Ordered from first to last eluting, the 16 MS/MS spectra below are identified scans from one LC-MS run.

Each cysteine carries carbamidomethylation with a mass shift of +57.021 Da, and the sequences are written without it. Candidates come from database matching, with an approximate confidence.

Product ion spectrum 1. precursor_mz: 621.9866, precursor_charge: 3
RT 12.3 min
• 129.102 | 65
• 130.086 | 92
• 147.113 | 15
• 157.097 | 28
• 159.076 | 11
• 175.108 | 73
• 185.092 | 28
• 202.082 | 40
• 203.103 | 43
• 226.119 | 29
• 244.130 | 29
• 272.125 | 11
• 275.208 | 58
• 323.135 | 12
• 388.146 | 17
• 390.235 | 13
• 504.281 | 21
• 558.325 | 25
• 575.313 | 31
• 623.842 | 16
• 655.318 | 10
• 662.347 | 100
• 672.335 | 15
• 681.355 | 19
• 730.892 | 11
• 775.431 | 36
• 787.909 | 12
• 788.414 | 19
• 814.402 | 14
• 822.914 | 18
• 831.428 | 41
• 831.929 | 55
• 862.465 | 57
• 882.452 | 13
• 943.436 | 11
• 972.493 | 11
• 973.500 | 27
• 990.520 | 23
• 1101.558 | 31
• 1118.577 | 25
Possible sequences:
* TTSNVDKQQSLSANDKK - confident
Intensity explained: 86% | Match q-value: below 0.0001 | Taxon: Mytilus edulis
Assignments:
| m/z | ion |
|---|---|
| 662.347 | y6 |
| 130.086 | y1-NH3 |
| 175.108 | a2 |
| 129.102 | y1-H2O |
| 275.208 | y2 |
| 862.465 | y8 |
| 831.929 | y15++ isotope |
| 203.103 | b2 |
| 831.428 | y15++ |
| 202.082 | internal SN |
| 775.431 | y7 |
| 1101.558 | y10-NH3 |
| 575.313 | y5 |
| 244.130 | y4-NH3++ |
| 185.092 | b2-H2O |
| 973.500 | y9-NH3 |
| 1118.577 | y10 |
| 990.520 | y9 |
| 504.281 | y4 |
| 788.414 | y14++ isotope |
| 681.355 | y12++ |
| 822.914 | y15-NH3++ |
| 388.146 | internal SAND |
| 623.842 | y11++ |
| 147.113 | y1 |
| 390.235 | y3 |
| 787.909 | y14++ |
| 730.892 | y13++ |
| 272.125 | b3-H2O |
| 159.076 | internal SA |

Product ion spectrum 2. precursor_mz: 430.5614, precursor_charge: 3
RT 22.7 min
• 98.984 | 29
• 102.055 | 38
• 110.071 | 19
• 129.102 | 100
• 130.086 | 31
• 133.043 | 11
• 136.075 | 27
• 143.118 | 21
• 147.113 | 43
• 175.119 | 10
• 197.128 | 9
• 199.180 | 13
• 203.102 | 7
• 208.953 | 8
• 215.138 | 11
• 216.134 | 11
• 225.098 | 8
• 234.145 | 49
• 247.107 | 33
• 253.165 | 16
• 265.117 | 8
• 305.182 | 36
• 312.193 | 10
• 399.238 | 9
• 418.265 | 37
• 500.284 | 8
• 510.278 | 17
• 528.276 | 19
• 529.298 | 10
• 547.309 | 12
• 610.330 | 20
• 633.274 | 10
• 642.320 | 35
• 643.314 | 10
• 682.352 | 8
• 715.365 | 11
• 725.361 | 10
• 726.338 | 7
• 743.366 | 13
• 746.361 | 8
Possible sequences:
* LREENTELASK - confident
Intensity explained: 61% | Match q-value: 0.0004
Assignments:
| m/z | ion |
|---|---|
| 129.102 | y1-H2O |
| 234.145 | y2 |
| 147.113 | y1 |
| 102.055 | E immonium |
| 418.265 | y4 |
| 305.182 | y3 |
| 642.320 | b5 |
| 130.086 | y1-NH3 |
| 528.276 | b4 |
| 253.165 | b2-NH3 |
| 743.366 | b6 |
| 547.309 | y5 |
| 216.134 | y2-H2O |
| 529.298 | y5-H2O |
| 725.361 | b6-H2O |
| 399.238 | b3 |
| 500.284 | a4 |
| 726.338 | b6-NH3 |

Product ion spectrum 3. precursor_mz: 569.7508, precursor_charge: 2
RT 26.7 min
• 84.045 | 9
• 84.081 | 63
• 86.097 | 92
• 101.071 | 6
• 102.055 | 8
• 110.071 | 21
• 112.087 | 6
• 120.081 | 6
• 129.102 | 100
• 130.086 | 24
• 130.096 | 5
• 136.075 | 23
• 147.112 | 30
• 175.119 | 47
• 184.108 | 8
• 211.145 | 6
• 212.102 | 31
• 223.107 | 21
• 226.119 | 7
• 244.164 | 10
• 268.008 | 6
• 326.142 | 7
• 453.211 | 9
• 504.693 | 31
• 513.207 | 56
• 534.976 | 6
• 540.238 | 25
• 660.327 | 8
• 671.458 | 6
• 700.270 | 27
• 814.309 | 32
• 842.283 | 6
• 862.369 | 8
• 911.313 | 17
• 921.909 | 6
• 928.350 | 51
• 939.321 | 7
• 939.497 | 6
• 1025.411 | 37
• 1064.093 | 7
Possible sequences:
* IPNNCSYDR - confident
Intensity explained: 55% | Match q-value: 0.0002
Assignments:
| m/z | ion |
|---|---|
| 86.097 | L/I immonium |
| 513.207 | y8++ |
| 928.350 | y7 |
| 175.119 | y1 |
| 1025.411 | y8 |
| 814.309 | y6 |
| 212.102 | internal PN |
| 504.693 | y8-NH3++ |
| 700.270 | y5 |
| 540.238 | y4 |
| 136.075 | Y immonium |
| 453.211 | y3 |
| 184.108 | internal PN-CO |
| 326.142 | internal PNN |
| 211.145 | b2 |
| 112.087 | R-NH3 immonium |

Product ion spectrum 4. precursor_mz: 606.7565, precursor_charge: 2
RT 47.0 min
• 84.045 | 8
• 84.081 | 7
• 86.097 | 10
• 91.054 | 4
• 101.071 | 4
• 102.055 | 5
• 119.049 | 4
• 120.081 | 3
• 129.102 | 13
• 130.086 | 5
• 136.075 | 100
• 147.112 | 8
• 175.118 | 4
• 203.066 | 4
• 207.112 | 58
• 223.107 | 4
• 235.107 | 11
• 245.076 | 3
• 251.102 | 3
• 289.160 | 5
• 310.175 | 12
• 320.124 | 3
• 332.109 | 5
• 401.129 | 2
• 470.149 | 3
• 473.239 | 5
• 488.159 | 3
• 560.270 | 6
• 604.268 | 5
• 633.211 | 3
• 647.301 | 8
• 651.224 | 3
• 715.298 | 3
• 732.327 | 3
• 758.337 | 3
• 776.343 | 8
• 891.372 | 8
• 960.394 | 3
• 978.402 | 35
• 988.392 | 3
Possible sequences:
* AYSDESSYYK - confident
Intensity explained: 83% | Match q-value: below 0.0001
Assignments:
| m/z | ion |
|---|---|
| 136.075 | Y immonium |
| 207.112 | a2 |
| 978.402 | y8 |
| 129.102 | y1-H2O |
| 310.175 | y2 |
| 235.107 | b2 |
| 776.343 | y6 |
| 147.112 | y1 |
| 891.372 | y7 |
| 647.301 | y5 |
| 84.045 | E-H2O immonium |
| 84.081 | K-NH3 immonium |
| 560.270 | y4 |
| 473.239 | y3 |
| 332.109 | internal SDE |
| 130.086 | y1-NH3 |
| 102.055 | E immonium |
| 203.066 | internal SD |
| 223.107 | internal YS-CO |
| 245.076 | internal DE |
| 960.394 | y8-H2O |
| 251.102 | internal YS |
| 758.337 | y6-H2O |

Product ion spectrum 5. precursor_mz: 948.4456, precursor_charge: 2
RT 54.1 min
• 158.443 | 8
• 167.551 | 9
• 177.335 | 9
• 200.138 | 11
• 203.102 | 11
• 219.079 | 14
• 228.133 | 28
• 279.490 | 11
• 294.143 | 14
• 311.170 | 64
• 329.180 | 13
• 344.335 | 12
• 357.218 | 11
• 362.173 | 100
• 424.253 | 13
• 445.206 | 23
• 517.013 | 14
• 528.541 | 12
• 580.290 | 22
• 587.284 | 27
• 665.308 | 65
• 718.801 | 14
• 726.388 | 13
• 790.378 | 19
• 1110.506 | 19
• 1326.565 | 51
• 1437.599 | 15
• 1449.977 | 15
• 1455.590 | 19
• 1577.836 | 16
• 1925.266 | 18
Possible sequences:
* NLTIQSEDNDSVSSGTTK - probable
Intensity explained: 36% | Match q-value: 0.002
Assignments:
| m/z | ion |
|---|---|
| 311.170 | b3-H2O |
| 1326.565 | y13 |
| 228.133 | b2 |
| 580.290 | y6 |
| 1110.506 | y11 |
| 1437.599 | y14-NH3 |
| 718.801 | y14-H2O++ |
| 329.180 | b3 |
| 424.253 | b4-H2O |
| 200.138 | a2 |

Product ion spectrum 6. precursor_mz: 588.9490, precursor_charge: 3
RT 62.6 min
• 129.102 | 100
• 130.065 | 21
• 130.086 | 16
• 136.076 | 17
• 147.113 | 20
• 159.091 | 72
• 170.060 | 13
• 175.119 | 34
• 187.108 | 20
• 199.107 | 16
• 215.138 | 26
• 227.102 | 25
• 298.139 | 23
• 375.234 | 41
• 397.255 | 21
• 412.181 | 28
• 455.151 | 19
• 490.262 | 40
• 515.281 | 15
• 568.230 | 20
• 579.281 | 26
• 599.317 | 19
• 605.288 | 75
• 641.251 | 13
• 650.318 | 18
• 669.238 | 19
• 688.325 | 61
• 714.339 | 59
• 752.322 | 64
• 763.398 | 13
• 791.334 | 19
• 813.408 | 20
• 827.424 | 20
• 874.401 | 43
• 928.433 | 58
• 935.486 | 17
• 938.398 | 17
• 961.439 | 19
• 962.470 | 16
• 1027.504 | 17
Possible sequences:
* KIPEANSSWM[Oxidation]DDSIR - probable
Intensity explained: 45% | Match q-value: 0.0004 | Taxon: Mytilus edulis
Assignments:
| m/z | ion |
|---|---|
| 605.288 | y5 |
| 159.091 | W immonium |
| 752.322 | y6 |
| 688.325 | y6-CH4SO |
| 874.401 | y7-CH4SO |
| 375.234 | y3 |
| 490.262 | y4 |
| 175.119 | y1 |
| 412.181 | internal PEAN |
| 298.139 | internal PEA |
| 827.424 | b8 |
| 961.439 | y8-CH4SO |
| 938.398 | y7 |
Probably mixed in: NNM[Oxidation]GGTFVDVDSDHIK (3+, m/z 588.93): y1 147.113, y3 397.255, y5 599.317, y6 714.339, y7 813.408, y8 928.433, y9 1027.504

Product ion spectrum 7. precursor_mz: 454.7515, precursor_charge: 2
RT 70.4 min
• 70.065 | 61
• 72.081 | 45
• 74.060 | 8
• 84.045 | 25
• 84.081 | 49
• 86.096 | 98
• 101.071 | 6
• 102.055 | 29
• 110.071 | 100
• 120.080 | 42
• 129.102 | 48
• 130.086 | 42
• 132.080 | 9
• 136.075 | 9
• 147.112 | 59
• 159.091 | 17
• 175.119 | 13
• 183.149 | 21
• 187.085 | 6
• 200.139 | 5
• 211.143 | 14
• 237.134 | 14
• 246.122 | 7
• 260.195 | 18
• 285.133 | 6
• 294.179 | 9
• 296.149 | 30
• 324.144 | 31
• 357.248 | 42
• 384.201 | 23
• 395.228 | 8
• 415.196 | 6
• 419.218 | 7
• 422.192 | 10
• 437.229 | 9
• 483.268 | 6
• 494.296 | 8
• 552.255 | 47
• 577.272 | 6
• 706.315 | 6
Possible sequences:
* HWLDPLK - confident
Intensity explained: 70% | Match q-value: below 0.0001 | Taxon: Mytilus edulis
Assignments:
| m/z | ion |
|---|---|
| 110.071 | H immonium |
| 86.096 | L/I immonium |
| 70.065 | P immonium |
| 147.112 | y1 |
| 84.081 | K-NH3 immonium |
| 129.102 | y1-H2O |
| 552.255 | b4 |
| 357.248 | y3 |
| 130.086 | y1-NH3 |
| 324.144 | b2 |
| 296.149 | a2 |
| 183.149 | internal PL-CO |
| 260.195 | y2 |
| 159.091 | W immonium |
| 211.143 | internal PL |
| 437.229 | b3 |
| 419.218 | b3-H2O |
| 415.196 | internal WLD |

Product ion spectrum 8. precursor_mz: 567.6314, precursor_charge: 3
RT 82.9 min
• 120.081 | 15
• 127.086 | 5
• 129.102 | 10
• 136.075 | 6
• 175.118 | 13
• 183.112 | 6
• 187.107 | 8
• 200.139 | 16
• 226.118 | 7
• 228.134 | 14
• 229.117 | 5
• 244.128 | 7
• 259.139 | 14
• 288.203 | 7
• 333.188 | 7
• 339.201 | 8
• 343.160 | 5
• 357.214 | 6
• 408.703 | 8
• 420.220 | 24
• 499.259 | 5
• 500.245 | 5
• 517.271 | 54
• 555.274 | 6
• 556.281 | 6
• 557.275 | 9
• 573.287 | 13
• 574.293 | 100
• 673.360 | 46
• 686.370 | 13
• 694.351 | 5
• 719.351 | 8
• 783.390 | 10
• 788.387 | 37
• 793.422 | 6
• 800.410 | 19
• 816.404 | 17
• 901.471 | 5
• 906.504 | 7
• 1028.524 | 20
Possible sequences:
* DKLSELNIDVGPSASR - confident
Intensity explained: 81% | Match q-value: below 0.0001 | Taxon: Mytilus edulis
Assignments:
| m/z | ion |
|---|---|
| 574.293 | y6 |
| 517.271 | y5 |
| 673.360 | y7 |
| 788.387 | y8 |
| 420.220 | y4 |
| 1028.524 | b9 |
| 800.410 | b7 |
| 200.139 | internal LN-CO |
| 228.134 | internal LN |
| 259.139 | y5++ |
| 573.287 | b5 |
| 686.370 | b6 |
| 175.118 | y1 |
| 783.390 | b7-NH3 |
| 339.201 | b3-H2O |
| 244.128 | b2 |
| 226.118 | b2-H2O |
| 333.188 | y3 |
| 556.281 | y6-H2O |
| 793.422 | y15++ |
| 555.274 | b5-H2O |
| 357.214 | b3 |
| 499.259 | y5-H2O |
| 229.117 | internal ID |
| 343.160 | internal NID |
| 901.471 | y9 |
| 500.245 | y5-NH3 |

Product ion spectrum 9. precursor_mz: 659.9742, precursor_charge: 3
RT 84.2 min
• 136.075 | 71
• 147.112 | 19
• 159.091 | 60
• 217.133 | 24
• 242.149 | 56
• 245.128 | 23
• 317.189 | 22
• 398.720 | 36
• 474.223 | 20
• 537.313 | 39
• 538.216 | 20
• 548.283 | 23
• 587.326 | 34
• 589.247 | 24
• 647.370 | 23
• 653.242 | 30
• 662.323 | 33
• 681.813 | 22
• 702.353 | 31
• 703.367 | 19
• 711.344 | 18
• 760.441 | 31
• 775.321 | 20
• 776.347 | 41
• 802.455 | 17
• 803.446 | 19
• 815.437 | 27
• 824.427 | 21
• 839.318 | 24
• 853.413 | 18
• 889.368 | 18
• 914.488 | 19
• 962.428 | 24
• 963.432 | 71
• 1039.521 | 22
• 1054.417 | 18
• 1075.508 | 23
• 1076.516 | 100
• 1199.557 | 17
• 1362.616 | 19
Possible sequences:
* TGNPFVYCSHLDLGNQR - probable
Intensity explained: 24% | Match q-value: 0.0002
Assignments:
| m/z | ion |
|---|---|
| 136.075 | Y immonium |
| 587.326 | y5 |
| 702.353 | y6 |
| 815.437 | y7 |
| 245.128 | a3 |
| 1039.521 | y9 |
| 681.813 | y11++ |
| 1362.616 | y11 |
| 853.413 | y14++ |
| 1199.557 | y10 |

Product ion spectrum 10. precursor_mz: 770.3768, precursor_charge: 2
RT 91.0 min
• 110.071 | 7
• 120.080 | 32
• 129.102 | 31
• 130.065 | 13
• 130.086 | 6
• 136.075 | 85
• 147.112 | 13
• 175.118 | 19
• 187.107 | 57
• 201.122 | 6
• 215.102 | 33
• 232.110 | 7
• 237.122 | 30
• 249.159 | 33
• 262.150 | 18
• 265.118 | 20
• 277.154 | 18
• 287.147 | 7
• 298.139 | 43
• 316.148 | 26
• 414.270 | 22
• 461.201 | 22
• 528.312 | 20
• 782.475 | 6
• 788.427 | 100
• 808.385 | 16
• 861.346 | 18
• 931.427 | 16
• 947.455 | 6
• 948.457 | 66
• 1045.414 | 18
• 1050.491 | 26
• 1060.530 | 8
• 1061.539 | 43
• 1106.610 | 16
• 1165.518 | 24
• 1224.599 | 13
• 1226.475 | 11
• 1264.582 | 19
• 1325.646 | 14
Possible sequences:
* DVTYLCPYNGPIK - confident
Intensity explained: 73% | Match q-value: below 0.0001 | Taxon: Mytilus edulis
Assignments:
| m/z | ion |
|---|---|
| 788.427 | y7 |
| 136.075 | Y immonium |
| 948.457 | y8 |
| 187.107 | a2 |
| 1061.539 | y9 |
| 298.139 | b3-H2O |
| 249.159 | internal YL-CO |
| 215.102 | b2 |
| 129.102 | y1-H2O |
| 237.122 | internal TY-CO |
| 316.148 | b3 |
| 461.201 | b4-H2O |
| 414.270 | y4 |
| 265.118 | internal TY |
| 528.312 | y5 |
| 277.154 | internal YL |
| 931.427 | y8-NH3 |
| 1325.646 | y11 |
| 147.112 | y1 |
| 1224.599 | y10 |
| 201.122 | internal VT |
| 130.086 | y1-NH3 |

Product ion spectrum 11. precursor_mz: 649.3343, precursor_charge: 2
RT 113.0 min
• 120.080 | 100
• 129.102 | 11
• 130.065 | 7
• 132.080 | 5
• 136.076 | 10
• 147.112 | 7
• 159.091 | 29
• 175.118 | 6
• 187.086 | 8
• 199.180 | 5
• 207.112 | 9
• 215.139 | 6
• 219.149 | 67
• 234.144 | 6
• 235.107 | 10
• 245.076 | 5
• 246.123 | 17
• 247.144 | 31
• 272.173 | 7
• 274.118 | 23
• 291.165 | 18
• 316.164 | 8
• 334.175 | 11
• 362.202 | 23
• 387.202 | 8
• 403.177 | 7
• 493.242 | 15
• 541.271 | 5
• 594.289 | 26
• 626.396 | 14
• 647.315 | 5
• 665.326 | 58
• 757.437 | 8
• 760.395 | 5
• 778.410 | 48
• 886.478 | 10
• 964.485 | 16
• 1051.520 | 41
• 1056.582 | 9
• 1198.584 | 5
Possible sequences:
* VFSWLATMAGSK - confident
Intensity explained: 84% | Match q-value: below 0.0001
Assignments:
| m/z | ion |
|---|---|
| 120.080 | F immonium |
| 219.149 | a2 |
| 665.326 | y7 |
| 778.410 | y8 |
| 1051.520 | y10 |
| 247.144 | b2 |
| 159.091 | W immonium |
| 594.289 | y6 |
| 274.118 | internal SW |
| 362.202 | y4 |
| 291.165 | y3 |
| 246.123 | internal SW-CO |
| 964.485 | y9 |
| 493.242 | y5 |
| 129.102 | y1-H2O |
| 334.175 | b3 |
| 235.107 | internal FS |
| 207.112 | internal FS-CO |
| 387.202 | internal SWL |
| 316.164 | b3-H2O |
| 147.112 | y1 |
| 234.144 | y2 |
| 647.315 | y7-H2O |
| 1198.584 | y11 |
| 760.395 | y8-H2O |

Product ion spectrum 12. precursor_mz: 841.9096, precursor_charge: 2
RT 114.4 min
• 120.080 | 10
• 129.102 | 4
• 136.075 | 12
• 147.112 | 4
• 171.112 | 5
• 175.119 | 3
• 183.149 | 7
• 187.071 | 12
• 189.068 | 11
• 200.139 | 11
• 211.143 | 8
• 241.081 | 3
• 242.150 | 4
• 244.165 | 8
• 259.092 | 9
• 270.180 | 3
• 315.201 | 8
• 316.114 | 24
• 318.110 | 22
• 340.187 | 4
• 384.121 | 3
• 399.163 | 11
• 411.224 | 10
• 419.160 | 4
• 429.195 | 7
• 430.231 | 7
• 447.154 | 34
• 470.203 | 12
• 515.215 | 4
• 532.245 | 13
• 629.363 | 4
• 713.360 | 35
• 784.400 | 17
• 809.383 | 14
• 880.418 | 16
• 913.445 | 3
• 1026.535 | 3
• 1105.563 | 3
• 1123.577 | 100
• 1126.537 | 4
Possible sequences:
* MGEEIPLEAPWDAPK - confident
Intensity explained: 78% | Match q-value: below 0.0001 | Taxon: Mytilus edulis
Assignments:
| m/z | ion |
|---|---|
| 1123.577 | y10 |
| 713.360 | y6 |
| 447.154 | b4 |
| 316.114 | internal GEE |
| 318.110 | b3 |
| 784.400 | y7 |
| 470.203 | internal APWD |
| 187.071 | internal GE |
| 399.163 | internal PWD |
| 189.068 | b2 |
| 411.224 | internal PLEA |
| 259.092 | internal EE |
| 244.165 | y2 |
| 315.201 | y3 |
| 211.143 | internal IP |
| 183.149 | internal IP-CO |
| 429.195 | internal GEEI |
| 430.231 | y4 |
| 340.187 | internal EIP |
| 129.102 | y1-H2O |
| 419.160 | a4 |
| 147.112 | y1 |
| 1026.535 | y9 |
| 1105.563 | y10-H2O |
| 241.081 | internal EE-H2O |
| 913.445 | y8 |

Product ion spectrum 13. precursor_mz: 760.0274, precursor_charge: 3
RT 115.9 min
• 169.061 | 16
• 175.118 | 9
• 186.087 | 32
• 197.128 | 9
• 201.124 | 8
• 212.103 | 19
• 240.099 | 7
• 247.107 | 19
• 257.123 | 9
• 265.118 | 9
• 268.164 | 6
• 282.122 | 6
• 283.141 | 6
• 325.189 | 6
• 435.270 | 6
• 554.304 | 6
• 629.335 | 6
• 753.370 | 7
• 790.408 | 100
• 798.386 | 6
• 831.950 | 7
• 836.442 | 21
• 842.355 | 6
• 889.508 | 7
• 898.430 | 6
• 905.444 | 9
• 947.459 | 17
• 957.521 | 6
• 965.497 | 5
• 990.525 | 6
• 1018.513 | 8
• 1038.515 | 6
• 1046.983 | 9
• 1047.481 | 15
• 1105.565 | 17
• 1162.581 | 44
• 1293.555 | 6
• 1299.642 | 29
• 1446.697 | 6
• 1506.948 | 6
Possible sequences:
* GQAQGFENFHGSIDPEELFR - probable
Intensity explained: 65% | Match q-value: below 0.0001 | Taxon: Mytilus edulis
Assignments:
| m/z | ion |
|---|---|
| 790.408 | y6 |
| 1162.581 | y10 |
| 186.087 | b2 |
| 1299.642 | y11 |
| 947.459 | y16++ |
| 1105.565 | y9 |
| 169.061 | b2-NH3 |
| 1047.481 | y18++ isotope |
| 175.118 | y1 |
| 905.444 | y7 |
| 1046.983 | y18++ |
| 257.123 | b3 |
| 201.124 | internal SI |
| 1018.513 | y8 |
| 240.099 | b3-NH3 |
| 435.270 | y3 |
| 1446.697 | y12 |

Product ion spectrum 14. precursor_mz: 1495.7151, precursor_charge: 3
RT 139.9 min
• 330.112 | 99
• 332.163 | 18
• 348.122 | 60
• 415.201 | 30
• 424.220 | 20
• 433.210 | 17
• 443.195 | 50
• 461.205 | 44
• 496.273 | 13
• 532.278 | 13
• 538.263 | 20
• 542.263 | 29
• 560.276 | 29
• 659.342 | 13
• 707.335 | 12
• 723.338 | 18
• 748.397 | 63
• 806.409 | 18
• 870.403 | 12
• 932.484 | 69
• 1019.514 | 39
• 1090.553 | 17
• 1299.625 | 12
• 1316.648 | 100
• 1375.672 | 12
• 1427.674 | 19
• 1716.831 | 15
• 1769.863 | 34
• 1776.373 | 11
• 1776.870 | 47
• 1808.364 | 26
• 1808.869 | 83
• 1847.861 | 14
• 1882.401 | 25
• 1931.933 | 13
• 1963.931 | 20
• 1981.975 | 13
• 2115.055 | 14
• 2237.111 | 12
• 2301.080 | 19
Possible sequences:
* EM[Oxidation]ALVYFPSPEIDIDRPAM[Oxidation]YPFTPEVQPEASPSPLNYGGK - probable
Intensity explained: 82% | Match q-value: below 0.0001 | Taxon: Mytilus edulis
Assignments:
| m/z | ion |
|---|---|
| 1316.648 | y13 |
| 330.112 | b3-H2O |
| 1808.869 | y33++ isotope |
| 932.484 | y9 |
| 748.397 | y7 |
| 348.122 | b3 |
| 443.195 | b4-H2O |
| 461.205 | b4 |
| 1019.514 | y10 |
| 1769.863 | y17 |
| 560.276 | b5 |
| 542.263 | b5-H2O |
| 1808.364 | y33++ |
| 424.220 | y4 |
| 538.263 | y5 |
| 1427.674 | y14-NH3 |
| 723.338 | b6 |
| 806.409 | b7-CH4SO |
| 332.163 | internal M[Oxidation]AL |
| 1090.553 | y11 |
| 433.210 | a4 |
| 2115.055 | y20 |
| 532.278 | a5 |
| 496.273 | b5-CH4SO |
| 659.342 | b6-CH4SO |
| 1299.625 | y13-NH3 |
| 1375.672 | b12-H2O |
| 870.403 | b7 |
| 1776.373 | y33-CH4SO++ |

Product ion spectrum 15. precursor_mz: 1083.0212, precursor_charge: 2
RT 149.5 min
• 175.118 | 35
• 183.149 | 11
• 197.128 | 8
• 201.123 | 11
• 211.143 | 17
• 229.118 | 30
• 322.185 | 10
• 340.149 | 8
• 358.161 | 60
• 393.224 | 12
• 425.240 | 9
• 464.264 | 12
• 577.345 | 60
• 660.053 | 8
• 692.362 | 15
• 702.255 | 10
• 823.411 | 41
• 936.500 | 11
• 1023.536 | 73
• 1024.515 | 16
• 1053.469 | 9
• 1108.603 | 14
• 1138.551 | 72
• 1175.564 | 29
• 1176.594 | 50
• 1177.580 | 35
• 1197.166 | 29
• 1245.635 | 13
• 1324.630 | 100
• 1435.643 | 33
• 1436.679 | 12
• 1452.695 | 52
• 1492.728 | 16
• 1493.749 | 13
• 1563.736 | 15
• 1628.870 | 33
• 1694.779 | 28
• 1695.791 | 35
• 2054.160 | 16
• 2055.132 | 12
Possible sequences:
* IDEINQQWDSLMDLAAFR - confident
Intensity explained: 66% | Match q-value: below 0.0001 | Taxon: Mytilus edulis
Assignments:
| m/z | ion |
|---|---|
| 1324.630 | y11 |
| 1023.536 | y9 |
| 1138.551 | y10 |
| 577.345 | y5 |
| 358.161 | b3 |
| 1452.695 | y12 |
| 823.411 | y7 |
| 1695.791 | y14 isotope |
| 175.118 | y1 |
| 1435.643 | y12-NH3 |
| 229.118 | b2 |
| 1694.779 | y14 |
| 1563.736 | y13-NH3 |
| 692.362 | y6 |
| 393.224 | y3 |
| 464.264 | y4 |
| 201.123 | a2 |
| 936.500 | y8 |
| 322.185 | y2 |
| 340.149 | b3-H2O |

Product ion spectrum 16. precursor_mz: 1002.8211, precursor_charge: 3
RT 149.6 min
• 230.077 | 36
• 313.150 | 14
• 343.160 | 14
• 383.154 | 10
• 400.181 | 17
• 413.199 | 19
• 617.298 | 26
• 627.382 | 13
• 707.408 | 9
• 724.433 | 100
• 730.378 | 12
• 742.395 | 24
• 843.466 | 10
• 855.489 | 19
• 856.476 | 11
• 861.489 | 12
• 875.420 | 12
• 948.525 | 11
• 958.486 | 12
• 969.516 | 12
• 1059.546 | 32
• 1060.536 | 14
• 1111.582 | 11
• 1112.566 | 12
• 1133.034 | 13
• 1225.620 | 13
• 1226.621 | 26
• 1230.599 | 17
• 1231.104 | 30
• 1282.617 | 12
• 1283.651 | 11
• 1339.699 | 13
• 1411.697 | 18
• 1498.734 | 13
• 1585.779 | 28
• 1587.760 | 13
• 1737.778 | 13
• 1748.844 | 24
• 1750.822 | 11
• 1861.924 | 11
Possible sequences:
* DNLGFPVTDWLYSSWNYSHPPLLER - confident
Intensity explained: 56% | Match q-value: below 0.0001 | Taxon: Mytilus edulis
Assignments:
| m/z | ion |
|---|---|
| 724.433 | y6 |
| 230.077 | b2 |
| 1231.104 | y20++ isotope |
| 1585.779 | y13 |
| 1748.844 | y14 |
| 413.199 | internal PVTD |
| 1411.697 | y11 |
| 400.181 | b4 |
| 1230.599 | y20++ |
| 343.160 | b3 |
| 1225.620 | y10 |
| 1498.734 | y12 |
| 627.382 | y5 |
| 861.489 | y7 |
| 948.525 | y8 |
| 1861.924 | y15 |
| 1111.582 | y9 |
| 383.154 | b4-NH3 |
| 707.408 | y6-NH3 |

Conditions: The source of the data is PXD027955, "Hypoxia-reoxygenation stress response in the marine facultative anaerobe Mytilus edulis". This one is from Mytilus edulis. Sample conditions: material: digestive gland mitochondria; extract: phosphoprotein enrichment; treatment: hypoxia-reoxygenation (10 min anoxia, 15 min reoxygenation). Proteins were subjected to digestion with trypsin. Mass spectrometer used: Q Exactive.